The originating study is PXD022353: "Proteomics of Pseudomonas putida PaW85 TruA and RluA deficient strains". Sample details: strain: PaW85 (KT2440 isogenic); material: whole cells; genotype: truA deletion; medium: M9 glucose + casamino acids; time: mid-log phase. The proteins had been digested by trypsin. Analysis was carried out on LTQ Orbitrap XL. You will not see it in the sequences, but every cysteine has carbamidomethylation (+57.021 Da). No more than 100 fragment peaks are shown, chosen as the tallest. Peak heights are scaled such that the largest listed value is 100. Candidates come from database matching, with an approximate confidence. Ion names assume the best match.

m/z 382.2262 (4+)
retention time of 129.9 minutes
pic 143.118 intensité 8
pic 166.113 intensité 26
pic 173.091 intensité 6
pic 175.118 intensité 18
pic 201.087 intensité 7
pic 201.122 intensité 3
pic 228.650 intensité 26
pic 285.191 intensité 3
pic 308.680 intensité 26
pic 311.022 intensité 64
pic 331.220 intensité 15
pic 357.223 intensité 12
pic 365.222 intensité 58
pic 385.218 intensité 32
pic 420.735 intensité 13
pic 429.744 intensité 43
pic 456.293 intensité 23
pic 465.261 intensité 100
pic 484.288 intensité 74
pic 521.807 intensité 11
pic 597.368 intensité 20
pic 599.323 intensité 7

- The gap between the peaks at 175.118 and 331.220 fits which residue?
  Gap: 156.102 | Match: arginine (R) | Residue mass: 156.101

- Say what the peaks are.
  - y1, 175.118
- y2, 331.220
- y2(2+), 166.113
- y5(2+), 308.680
- y6(2+), 365.222
- y7(2+), 429.744
- y8(2+), 465.261
- y9(2+), 521.807
- b3, 385.218
- b4, 484.288
- b5, 597.368
- y5-NH3, 599.323
- y7-H2O(2+), 420.735
- a3, 357.223
- a4, 456.293
- internal-AE-CO, 173.091
- internal-AE, 201.087

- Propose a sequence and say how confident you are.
  VREVLAELGLDRR
Chance of being right: 99%
Runners-up: none found

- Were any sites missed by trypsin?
  2 in total, after R2 and R12.

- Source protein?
  Precorrin-2 C(20)-methyltransferase (cobI, Q88DJ8), residues 192 to 204.

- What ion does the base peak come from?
  m/z 465.261 is y8(2+): the last 8 residues (AELGLDRR), charge 2+.

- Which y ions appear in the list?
  y1, y2, y5, y6, y7, y8 and y9.